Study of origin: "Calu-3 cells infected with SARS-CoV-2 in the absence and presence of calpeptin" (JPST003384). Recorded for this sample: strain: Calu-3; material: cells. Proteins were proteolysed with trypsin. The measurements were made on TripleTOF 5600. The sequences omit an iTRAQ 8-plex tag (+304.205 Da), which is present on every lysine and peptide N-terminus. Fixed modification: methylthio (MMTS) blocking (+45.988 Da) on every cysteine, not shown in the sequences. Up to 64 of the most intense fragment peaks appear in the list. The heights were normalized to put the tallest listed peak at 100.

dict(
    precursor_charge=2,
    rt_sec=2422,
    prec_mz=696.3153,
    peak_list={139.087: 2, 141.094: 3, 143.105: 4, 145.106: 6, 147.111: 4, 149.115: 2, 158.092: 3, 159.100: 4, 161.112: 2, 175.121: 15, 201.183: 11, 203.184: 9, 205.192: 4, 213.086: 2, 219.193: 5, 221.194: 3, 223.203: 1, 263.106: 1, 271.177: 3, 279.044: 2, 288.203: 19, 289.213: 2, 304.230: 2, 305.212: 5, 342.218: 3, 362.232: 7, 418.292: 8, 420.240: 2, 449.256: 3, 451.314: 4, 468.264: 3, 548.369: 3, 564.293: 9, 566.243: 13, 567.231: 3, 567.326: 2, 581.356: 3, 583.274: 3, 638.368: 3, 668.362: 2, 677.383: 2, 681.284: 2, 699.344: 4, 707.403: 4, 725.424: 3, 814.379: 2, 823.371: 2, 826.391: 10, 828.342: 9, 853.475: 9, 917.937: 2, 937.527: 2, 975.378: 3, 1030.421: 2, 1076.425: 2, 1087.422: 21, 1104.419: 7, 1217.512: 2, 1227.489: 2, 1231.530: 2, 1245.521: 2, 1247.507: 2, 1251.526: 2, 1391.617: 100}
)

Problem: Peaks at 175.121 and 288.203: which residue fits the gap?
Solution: Gap 113.082: leucine or isoleucine (L/I), residue mass 113.084.

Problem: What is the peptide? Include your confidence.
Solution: GSDFDCELR, secure

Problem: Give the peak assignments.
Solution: 158.092 = y1-NH3+ | 175.121 = y1+ | 271.177 = y2-NH3+ | 288.203 = y2+ | 305.212 = tag ion | 362.232 = b1+ | 564.293 = b3+ | 566.243 = y4+ | 826.391 = b5+ | 828.342 = y6+ | 975.378 = b6+ | 1104.419 = b7+ | 1217.512 = b8+ | 1391.617 = precursor+

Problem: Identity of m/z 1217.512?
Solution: For m/z 1217.512, the assignment is b8+: the first 8 residues (GSDFDCEL), charge 1+.

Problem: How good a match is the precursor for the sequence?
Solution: With a calculated m/z of 696.3155, the error comes to -0.2 ppm.

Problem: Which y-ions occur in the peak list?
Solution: y1, y2, y4 and y6.

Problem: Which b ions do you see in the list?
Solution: b1, b3, b5, b6, b7 and b8.